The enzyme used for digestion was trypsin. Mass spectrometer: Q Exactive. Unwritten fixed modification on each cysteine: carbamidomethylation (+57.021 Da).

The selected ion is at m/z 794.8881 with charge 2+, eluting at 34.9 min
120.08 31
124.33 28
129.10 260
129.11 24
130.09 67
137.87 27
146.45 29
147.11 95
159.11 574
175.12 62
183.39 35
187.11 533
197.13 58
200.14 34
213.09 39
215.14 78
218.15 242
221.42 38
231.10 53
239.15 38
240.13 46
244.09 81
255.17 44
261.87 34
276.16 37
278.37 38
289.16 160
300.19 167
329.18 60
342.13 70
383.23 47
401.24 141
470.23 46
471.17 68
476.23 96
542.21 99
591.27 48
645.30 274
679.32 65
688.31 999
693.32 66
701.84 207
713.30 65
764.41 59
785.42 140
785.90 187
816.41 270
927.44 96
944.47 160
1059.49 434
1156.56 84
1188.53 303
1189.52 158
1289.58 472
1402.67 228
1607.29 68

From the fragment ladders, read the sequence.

The neutral mass calculated from the precursor m/z 794.8881 and charge 2+ is 1587.762 Da.

For the y series, read from the C-terminus and start from water plus a proton (19.018):
y1 147.11: +128.09 = K
y2 218.15: +71.04 = A
y4 476.23: +258.08 = maybe E + E
y6 688.31: +212.08 = a gap consistent with D + P
y7 816.41: +128.10 = K
y8 944.47: +128.06 = Q
y9 1059.49: +115.02 = D
y10 1188.53: +129.04 = E
y11 1289.58: +101.05 = T
y12 1402.67: +113.09 = L/I
Last y ion to whole peptide (MH+): 186.10 = a gap consistent with W, or S + V

b-ion series, N-terminus onward, starting at 1.007 (a proton):
b2 187.11: +186.10 = a gap consistent with S + V
b3 300.19: +113.08 = L/I
b4 401.24: +101.05 = T

Result: (186.10 Da)LTEDQK(212.08 Da)(258.08 Da)AK, incomplete where a mass is shown. Read L as L or I.

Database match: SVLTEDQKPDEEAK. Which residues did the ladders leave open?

186.10 Da is SV, whose residues add up to 186.100.
212.08 Da is PD, whose residues add up to 212.080.
258.08 Da is EE, whose residues add up to 258.085.
Whole peptide: calculated 1587.763 Da, measured 1587.762.

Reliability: 99%
Peaks accounted for: {"y1": 147.11, "y2": 218.15, "y4": 476.23, "y6": 688.31, "y7": 816.41, "y8": 944.47, "y9": 1059.49, "y10": 1188.53, "y11": 1289.58, "y12": 1402.67, "y12++": 701.84, "b2": 187.11, "b3": 300.19, "b4": 401.24, "y1-H2O": 129.10, "y1-NH3": 130.09, "y2-H2O": 200.14, "y3-H2O": 329.18, "y8-NH3": 927.44, "y12-NH3++": 693.32, "b4-H2O": 383.23, "a2": 159.11, "internal LT-H2O": 197.13, "internal PD": 213.09, "internal LT": 215.14, "internal TE": 231.10, "internal DQ": 244.09, "internal PDE": 342.13, "internal KPDE": 470.23, "internal PDEE": 471.17, "internal PDEEA": 542.21}